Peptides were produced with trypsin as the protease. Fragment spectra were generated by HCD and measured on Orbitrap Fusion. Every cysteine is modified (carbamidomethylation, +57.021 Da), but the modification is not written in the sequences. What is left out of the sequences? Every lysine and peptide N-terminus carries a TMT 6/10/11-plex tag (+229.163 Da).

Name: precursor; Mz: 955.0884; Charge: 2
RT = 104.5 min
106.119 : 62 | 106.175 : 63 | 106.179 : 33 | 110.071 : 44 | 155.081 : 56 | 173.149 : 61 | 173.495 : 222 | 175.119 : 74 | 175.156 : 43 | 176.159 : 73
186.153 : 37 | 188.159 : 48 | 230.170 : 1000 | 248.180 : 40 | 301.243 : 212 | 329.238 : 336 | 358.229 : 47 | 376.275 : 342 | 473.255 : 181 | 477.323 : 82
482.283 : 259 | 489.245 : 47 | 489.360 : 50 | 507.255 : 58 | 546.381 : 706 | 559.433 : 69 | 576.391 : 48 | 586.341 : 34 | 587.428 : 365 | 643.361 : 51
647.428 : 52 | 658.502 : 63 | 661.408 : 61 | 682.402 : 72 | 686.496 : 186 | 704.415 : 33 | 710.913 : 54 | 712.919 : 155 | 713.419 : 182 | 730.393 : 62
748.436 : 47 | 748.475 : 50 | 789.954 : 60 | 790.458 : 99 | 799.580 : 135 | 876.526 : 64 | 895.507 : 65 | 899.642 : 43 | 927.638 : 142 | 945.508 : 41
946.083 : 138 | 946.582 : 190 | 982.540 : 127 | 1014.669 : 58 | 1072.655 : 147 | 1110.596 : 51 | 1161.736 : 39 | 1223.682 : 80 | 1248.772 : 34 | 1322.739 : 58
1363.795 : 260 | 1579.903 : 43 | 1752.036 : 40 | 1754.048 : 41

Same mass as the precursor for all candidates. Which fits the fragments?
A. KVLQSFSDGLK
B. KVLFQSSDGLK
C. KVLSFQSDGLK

Candidate A.

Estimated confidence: very high, 99%
Annotated peaks: {"230.170": "tag ion", "376.275": "y(1)+", "489.360": "y(2)+", "546.381": "y(3)+", "559.433": "a(1)+", "587.428": "b(1)+", "658.502": "a(2)+", "661.408": "y(4)+", "682.402": "b(8)++", "686.496": "b(2)+", "710.913": "b(9)++", "748.436": "y(5)+", "799.580": "b(3)+", "895.507": "y(6)+", "899.642": "a(4)+", "927.638": "b(4)+", "946.083": "parent-H2O++", "946.582": "parent-NH3++", "982.540": "y(7)+", "1014.669": "b(5)+", "1110.596": "y(8)+", "1161.736": "b(6)+", "1223.682": "y(9)+", "1248.772": "b(7)+", "1322.739": "y(10)+", "1363.795": "b(8)+"}
Likely interfering peptide: VPGPPGTPQVTAVTK, 2+, precursor 954.07. Ions: y(2)+ 477.323, y(3)+ 576.391, y(4)+ 647.428, y(5)+ 748.475, y(8)+ 1072.655